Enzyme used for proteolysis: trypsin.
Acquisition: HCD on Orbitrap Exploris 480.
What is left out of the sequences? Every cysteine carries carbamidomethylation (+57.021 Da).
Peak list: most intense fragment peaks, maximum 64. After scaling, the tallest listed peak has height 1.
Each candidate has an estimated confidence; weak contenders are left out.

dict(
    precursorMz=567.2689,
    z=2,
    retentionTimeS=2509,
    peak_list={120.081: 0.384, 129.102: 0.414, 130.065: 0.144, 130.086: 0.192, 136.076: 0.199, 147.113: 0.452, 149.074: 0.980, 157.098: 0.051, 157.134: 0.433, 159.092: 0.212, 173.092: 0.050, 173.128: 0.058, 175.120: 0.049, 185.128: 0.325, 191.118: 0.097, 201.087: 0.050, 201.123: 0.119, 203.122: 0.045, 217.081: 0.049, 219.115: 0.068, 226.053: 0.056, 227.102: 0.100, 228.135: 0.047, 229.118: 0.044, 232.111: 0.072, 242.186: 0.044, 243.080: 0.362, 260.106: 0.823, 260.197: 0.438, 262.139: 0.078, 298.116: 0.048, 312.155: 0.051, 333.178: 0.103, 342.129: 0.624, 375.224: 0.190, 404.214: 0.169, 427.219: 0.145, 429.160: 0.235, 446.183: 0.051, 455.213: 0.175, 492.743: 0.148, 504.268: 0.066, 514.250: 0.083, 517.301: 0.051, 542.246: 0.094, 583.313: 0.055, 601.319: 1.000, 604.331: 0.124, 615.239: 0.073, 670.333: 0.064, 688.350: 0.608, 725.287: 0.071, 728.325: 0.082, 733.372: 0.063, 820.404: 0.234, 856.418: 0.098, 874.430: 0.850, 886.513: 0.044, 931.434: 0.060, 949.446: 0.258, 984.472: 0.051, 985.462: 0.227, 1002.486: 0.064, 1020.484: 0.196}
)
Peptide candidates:
- MQWSPEDIK (confidence 0.99)
Mods: none
Formula: C50H76N12O16S
Calculated monoisotopic mass: 1132.5223 Da
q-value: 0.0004
Measured neutral mass: 1132.523 Da
Stretches of unproven order: none
Ion assignments: y5 at 601.319, y7 at 874.430, b2 at 260.106, PED internal at 342.129, y6 at 688.350, y1 at 147.113, y2 at 260.197, y1-H2O at 129.102, b2-NH3 at 243.080, b3-NH3 at 429.160, y8-NH3 at 985.462, Imm-W at 159.092, y1-NH3 at 130.086, y3 at 375.224, PEDI internal at 455.213, y8-H2O^2 at 492.743, DI-CO internal at 201.123, PE internal at 227.102, y7-H2O at 856.418, a2 at 232.111, y4 at 504.268, y8 at 1002.486, y5-H2O at 583.313, b3 at 446.183, y8-H2O at 984.472, DI internal at 229.118, y2-H2O at 242.186